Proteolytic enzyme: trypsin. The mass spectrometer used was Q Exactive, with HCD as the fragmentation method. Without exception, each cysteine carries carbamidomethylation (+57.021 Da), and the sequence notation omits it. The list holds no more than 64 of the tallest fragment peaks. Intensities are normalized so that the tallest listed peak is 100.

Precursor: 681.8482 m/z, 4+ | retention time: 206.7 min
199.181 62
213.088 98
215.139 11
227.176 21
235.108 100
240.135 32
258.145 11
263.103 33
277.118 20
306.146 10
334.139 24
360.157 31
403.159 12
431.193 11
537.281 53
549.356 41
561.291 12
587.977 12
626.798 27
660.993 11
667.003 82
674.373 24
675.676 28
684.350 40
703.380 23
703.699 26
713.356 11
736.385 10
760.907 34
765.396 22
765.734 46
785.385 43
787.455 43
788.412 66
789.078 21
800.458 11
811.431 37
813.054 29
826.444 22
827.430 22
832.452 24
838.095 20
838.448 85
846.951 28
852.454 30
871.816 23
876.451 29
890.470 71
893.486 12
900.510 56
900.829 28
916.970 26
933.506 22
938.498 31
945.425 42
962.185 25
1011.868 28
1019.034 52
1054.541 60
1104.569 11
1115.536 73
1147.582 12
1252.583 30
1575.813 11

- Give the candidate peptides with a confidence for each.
  PDFASVAGFEKPILHGLCTFGFSAR (very strong)

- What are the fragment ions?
  int(IL-CO): 199.181
b2: 213.088
int(IL): 227.176
int(FS): 235.108
int(EK-H2O): 240.135
int(EK): 258.145
int(DF): 263.103
int(FE): 277.118
int(FAS): 306.146
int(DFA): 334.139
b3: 360.157
b4: 431.193
y5: 537.281
y11²⁺: 626.798
y6: 684.350
y20³⁺: 736.385
y21³⁺: 765.396
y21³⁺ 13C: 765.734
y7: 785.385
y14²⁺: 788.412
y22³⁺: 789.078
y23³⁺: 838.095
y15²⁺: 852.454
y24³⁺: 876.451
b17²⁺: 890.470
y16²⁺: 916.970
y8: 945.425
y18²⁺: 1019.034
y19²⁺: 1054.541
y10: 1115.536
y21²⁺: 1147.582
y11: 1252.583
y14: 1575.813

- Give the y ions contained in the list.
  y5, y6, y7, y8, y10, y11, y14, y15, y16, y18, y19, y20, y21, y22, y23 and y24.

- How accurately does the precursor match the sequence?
  The calculated value is m/z 681.8455, and the resulting error is +3.9 ppm.

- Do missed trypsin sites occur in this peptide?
  None.